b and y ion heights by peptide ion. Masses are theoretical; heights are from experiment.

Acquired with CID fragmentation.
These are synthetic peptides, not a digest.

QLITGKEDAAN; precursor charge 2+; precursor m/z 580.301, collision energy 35
242.150,20 (b2)
355.234,33 (b3)
403.188,13 (y8++)
456.282,7 (b4)
459.730,27 (y9++)
514.275,27 (b10++)
647.299,7 (y6)
704.321,67 (y7)
805.369,100 (y8)
918.453,53 (y9)
956.505,7 (b9)
1027.542,27 (b10)

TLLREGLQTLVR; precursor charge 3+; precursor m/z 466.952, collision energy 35
175.119,1 (y1)
215.139,18 (b2)
274.187,6 (y2)
308.692,4 (y5++)
328.223,3 (b3)
335.698,1 (b6++)
365.235,2 (y6++)
387.271,7 (y3)
392.240,5 (b7++)
393.745,2 (y7++)
456.269,14 (b8++)
458.267,17 (y8++)
484.324,2 (b4)
488.319,20 (y4)
506.793,5 (b9++)
536.317,10 (y9++)
563.335,4 (b10++)
592.859,100 (y10++)
613.367,2 (b5)
616.378,9 (y5)
649.401,4 (y11++)
670.388,3 (b6)
783.472,6 (b7)

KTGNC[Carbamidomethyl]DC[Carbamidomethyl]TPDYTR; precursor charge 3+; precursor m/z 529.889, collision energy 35
230.150,2 (b2)
276.167,2 (y2)
326.158,75 (y5++)
338.640,3 (b6++)
376.682,8 (y6++)
401.214,3 (b4)
418.655,5 (b7++)
439.230,8 (y3)
456.698,3 (y7++)
469.179,38 (b8++)
514.211,3 (y8++)
517.705,18 (b9++)
554.257,8 (y4)
575.219,3 (b10++)
594.226,3 (y9++)
651.310,100 (y5)
676.272,23 (b6)
752.357,8 (y6)
836.303,5 (b7)
912.388,2 (y7)
937.350,22 (b8)

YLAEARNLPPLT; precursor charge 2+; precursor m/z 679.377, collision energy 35
330.202,4 (y3)
409.711,3 (b7++)
427.255,93 (y4)
514.780,3 (b9++)
541.304,2 (y10++)
563.306,8 (b10++)
619.848,44 (b11++)
810.483,2 (y7)
881.520,2 (y8)
931.500,100 (b8)
1010.563,1 (y9)
1028.552,4 (b9)
1081.600,2 (y10)

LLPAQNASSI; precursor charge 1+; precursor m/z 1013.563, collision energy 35
523.324,2 (b5)
619.305,2 (y6)
637.367,2 (b6)
708.404,5 (b7)
787.394,71 (y8)
795.436,4 (b8)
882.468,18 (b9)
900.479,100 (y9)

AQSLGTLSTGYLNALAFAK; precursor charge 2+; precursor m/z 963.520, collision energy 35
365.218,8 (y3)
400.219,1 (b4)
436.255,18 (y4)
549.340,13 (y5)
558.288,3 (b6)
620.377,7 (y6)
671.372,12 (b7)
734.420,29 (y7)
735.404,9 (y14++)
758.404,6 (b8)
763.914,3 (y15++)
820.456,15 (y16++)
847.504,23 (y8)
859.452,8 (b9)
863.972,18 (y17++)
916.473,6 (b10)
928.002,6 (y18++)
1010.567,25 (y9)
1067.588,69 (y10)
1079.537,5 (b11)
1168.636,46 (y11)
1192.621,6 (b12)
1255.668,100 (y12)
1306.664,2 (b13)
1368.752,21 (y13)
1377.701,5 (b14)
1469.800,8 (y14)
1490.785,8 (b15)
1526.821,20 (y15)
1561.822,7 (b16)
1639.905,2 (y16)
1708.891,5 (b17)
1726.937,3 (y17)
1779.928,4 (b18)

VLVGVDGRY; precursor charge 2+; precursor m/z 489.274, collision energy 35
182.081,35 (y1)
213.160,56 (b2)
312.228,19 (b3)
338.182,3 (y2)
369.250,14 (b4)
383.198,60 (y7++)
395.204,16 (y3)
398.737,12 (b8++)
439.740,5 (y8++)
468.318,24 (b5)
510.231,45 (y4)
583.345,7 (b6)
609.299,17 (y5)
666.321,84 (y6)
765.389,100 (y7)
796.468,14 (b8)
878.473,2 (y8)

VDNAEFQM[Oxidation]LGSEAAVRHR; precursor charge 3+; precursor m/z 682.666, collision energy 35
215.103,2 (b2)
312.178,2 (y2)
329.146,5 (b3)
355.214,4 (y6++)
400.183,5 (b4)
463.252,2 (y8++)
491.762,9 (y9++)
529.225,5 (b5)
548.305,7 (y10++)
621.822,7 (y11++)
638.385,2 (y5)
685.852,2 (y12++)
759.386,96 (y13++)
804.352,1 (b7)
823.907,100 (y14++)
859.426,40 (y15++)
916.447,47 (y16++)
936.439,4 (b17++)
973.961,23 (y17++)

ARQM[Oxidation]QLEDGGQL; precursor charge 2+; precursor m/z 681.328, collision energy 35
228.146,2 (b2)
260.160,3 (y2)
317.182,4 (y3)
356.204,2 (b3)
374.203,3 (y4)
489.230,48 (y5)
503.239,7 (b4)
523.240,3 (b9++)
551.751,9 (b10++)
615.780,100 (b11++)
618.273,25 (y6)
631.298,18 (b5)
645.809,2 (y11++)
731.357,12 (y7)
744.382,29 (b6)
859.416,5 (y8)
873.425,74 (b7)
988.452,12 (b8)
1006.451,1 (y9)
1045.473,9 (b9)
1102.495,8 (b10)
1134.510,4 (y10)

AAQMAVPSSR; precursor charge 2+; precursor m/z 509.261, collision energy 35
271.140,10 (b3)
349.183,3 (y3)
374.195,2 (y7++)
402.181,11 (b4)
438.224,25 (y8++)
446.236,100 (y4)
473.218,36 (b5)
473.742,5 (y9++)
545.304,42 (y5)
572.286,77 (b6)
616.341,24 (y6)
669.339,2 (b7)
747.382,19 (y7)